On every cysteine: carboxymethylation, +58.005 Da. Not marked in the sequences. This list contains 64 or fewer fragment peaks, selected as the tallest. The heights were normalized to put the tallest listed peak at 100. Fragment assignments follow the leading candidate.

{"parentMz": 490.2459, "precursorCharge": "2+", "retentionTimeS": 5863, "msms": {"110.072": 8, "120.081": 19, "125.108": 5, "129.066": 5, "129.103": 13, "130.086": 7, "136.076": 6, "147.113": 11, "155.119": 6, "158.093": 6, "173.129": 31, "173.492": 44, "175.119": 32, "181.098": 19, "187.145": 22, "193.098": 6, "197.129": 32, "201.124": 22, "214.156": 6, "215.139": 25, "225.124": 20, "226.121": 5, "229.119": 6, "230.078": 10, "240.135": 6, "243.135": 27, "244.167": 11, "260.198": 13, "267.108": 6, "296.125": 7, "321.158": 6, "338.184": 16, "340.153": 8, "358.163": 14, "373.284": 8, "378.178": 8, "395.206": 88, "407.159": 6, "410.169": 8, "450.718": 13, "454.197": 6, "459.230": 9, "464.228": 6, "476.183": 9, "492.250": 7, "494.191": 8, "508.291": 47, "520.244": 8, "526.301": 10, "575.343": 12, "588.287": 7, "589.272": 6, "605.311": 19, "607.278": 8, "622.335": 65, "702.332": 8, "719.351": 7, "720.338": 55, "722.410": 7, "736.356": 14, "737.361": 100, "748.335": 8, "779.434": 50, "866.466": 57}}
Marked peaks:
* 175.119 = y1+
* 338.184 = y2+
* 395.206 = y3+
* 508.291 = y4+
* 622.335 = y5+
* 737.361 = y6+
* 243.135 = b2+
* 358.163 = b3+
* 158.093 = y1-NH3+
* 321.158 = y2-NH3+
* 378.178 = y3-NH3+
* 605.311 = y5-NH3+
* 719.351 = y6-H2O+
* 720.338 = y6-NH3+
* 225.124 = b2-H2O+
* 340.153 = b3-H2O+
* 454.197 = b4-H2O+
* 215.139 = a2+
* 201.124 = int LD-CO
* 229.119 = int LD
* 230.078 = int DN
* 136.076 = imm. Y
ID: [Formyl]-TLDNLGYR - strong, 85% / T[Formyl]LDNLGYR - very weak, 5%
The fragments leave the site open.
Modified residues: formylation on the N-terminus | Monoisotopic mass: 978.4771 Da | Precursor mass error: +0.2 ppm | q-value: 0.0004 | Source protein: Gamma-adducin (ADD3, Q9UEY8) | Location: 377-384 | Neutral mass: 978.477 Da | Stretches of unproven order: T1-L2

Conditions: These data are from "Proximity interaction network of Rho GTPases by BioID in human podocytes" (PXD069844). Sample origin: Homo sapiens. Experimental condition: material: immortalized podocytes, streptavidin pulldown; treatment: BioID bait Rac1; genotype: nucleotide-free mutant. Cleaved with trypsin. The experiment used Orbitrap Fusion as its mass spectrometer.